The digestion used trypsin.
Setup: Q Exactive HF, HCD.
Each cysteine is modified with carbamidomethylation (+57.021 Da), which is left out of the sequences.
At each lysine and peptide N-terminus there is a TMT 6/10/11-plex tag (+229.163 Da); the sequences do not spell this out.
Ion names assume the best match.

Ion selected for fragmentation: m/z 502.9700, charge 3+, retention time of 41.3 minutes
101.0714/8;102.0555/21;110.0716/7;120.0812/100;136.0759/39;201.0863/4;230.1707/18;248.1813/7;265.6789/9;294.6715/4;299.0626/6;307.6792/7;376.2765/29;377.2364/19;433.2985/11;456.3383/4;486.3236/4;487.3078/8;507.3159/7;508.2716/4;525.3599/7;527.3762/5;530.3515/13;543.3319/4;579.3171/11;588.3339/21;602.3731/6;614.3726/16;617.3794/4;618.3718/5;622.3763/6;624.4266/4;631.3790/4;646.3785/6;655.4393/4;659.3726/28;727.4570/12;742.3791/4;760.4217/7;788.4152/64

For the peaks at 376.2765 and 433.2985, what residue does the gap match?
Subtraction gives 57.0220, which matches the residue mass of glycine (G) (57.0215).

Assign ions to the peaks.
ion	m/z
y1 +K	376.2765
y2 +G	433.2985
y3 +P	530.3515
y3++	265.6789
y4 +S	617.3794
b3 +ELA	543.3319
b4 +A	614.3726
b5 +L	727.4570
imm(E)	102.0555
imm(Y)	136.0759
intact tag	230.1707

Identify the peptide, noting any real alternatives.
- ELAALYSPGK [secure]

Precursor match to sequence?
The calculated m/z comes out at 502.9693, for an error of +1.5 ppm.

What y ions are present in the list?
y1, y2, y3 and y4.